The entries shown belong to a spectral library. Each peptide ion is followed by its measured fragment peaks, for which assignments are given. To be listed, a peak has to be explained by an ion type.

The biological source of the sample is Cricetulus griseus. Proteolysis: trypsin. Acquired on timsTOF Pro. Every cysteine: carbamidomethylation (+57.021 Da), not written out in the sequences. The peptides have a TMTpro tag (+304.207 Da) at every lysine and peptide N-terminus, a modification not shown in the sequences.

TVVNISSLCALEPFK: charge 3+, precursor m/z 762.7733
(120.083) 10 "imm. F"
(305.216) 3 "whole tag"
(313.186) 9 "internal VVN"
(345.157) 3 "internal LCA"
(406.262) 6 "b1"
(451.316) 24 "y1"
(505.329) 26 "b2"
(598.387) 18 "y2"
(604.395) 23 "b3"
(695.437) 100 "y3"
(718.439) 72 "b4"
(803.529) 11 "a5"
(806.472) 15 "y4-H2O"
(824.482) 17 "y4"
(831.523) 40 "b5"
(918.556) 19 "b6"
(937.574) 4 "y5"
(987.581) 36 "b7-H2O"
(1005.590) 11 "b7"
(1008.600) 3 "y6"
(1100.668) 11 "b8-H2O"
(1118.675) 6 "b8"
Chance of being right: 99%

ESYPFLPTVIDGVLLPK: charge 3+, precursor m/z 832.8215
(120.081) 10 "imm. F"
(136.077) 19 "imm. Y"
(451.321) 9 "y1"
(526.285) 8 "internal PTVID"
(548.371) 83 "y2"
(583.306) 7 "internal PTVIDG"
(656.356) 4 "a3"
(661.454) 21 "y3"
(666.338) 4 "b3-H2O"
(684.349) 32 "b3"
(774.535) 18 "y4"
(781.406) 8 "b4"
(900.476) 5 "a5"
(928.472) 53 "b5"
(930.632) 5 "y6"
(1013.565) 12 "a6"
(1041.556) 100 "b6"
(1045.656) 7 "y7"
(1239.640) 4 "b8"
(1320.719) 29 "b9-H2O"
(1338.731) 4 "b9"
(1451.808) 5 "b10"
Chance of being right: 99%